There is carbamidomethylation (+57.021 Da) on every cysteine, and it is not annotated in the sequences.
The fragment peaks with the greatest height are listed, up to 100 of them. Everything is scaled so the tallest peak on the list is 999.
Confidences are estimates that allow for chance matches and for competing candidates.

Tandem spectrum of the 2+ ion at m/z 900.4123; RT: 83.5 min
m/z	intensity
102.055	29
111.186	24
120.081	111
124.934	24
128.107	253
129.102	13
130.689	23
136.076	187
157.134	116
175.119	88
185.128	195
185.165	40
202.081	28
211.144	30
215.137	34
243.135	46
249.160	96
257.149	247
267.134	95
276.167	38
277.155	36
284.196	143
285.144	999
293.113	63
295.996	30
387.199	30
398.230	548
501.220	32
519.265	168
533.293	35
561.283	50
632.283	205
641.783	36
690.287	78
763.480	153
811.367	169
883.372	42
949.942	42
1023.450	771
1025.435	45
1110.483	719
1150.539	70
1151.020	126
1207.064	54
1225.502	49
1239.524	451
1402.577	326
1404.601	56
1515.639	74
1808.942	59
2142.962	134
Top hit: (+42.01)-LELYESPDYEGWTR
Confidence: 85%
Monoisotopic mass: 1798.8050 Da
Error: +2.8 ppm
Intensity explained: 71%
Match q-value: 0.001
Taxon: Drosophila melanogaster
Neutral mass: 1798.810 Da
Order taken from the database: L1-E2, P7-D8, Y9-E10, G11-W12
Fragment ions:
ion	m/z
Imm-E	102.055
a1	128.107
Imm-Y	136.076
y1	175.119
internal EL-CO	215.137
internal EL	243.135
internal LY-CO	249.160
a2	257.149
b2-H2O	267.134
y2	276.167
internal LY	277.155
b2	285.144
internal YE	293.113
b3	398.230
y4	519.265
y6	811.367
y8	1023.450
y9	1110.483
y10	1239.524
y11	1402.577

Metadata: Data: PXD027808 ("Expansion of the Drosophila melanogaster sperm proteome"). Sample species: Drosophila melanogaster. Experimental condition: strain: w1118; material: sperm from seminal vesicles; time: 7 days old; medium: cornmeal medium. Protease used: trypsin. The data come from Q Exactive.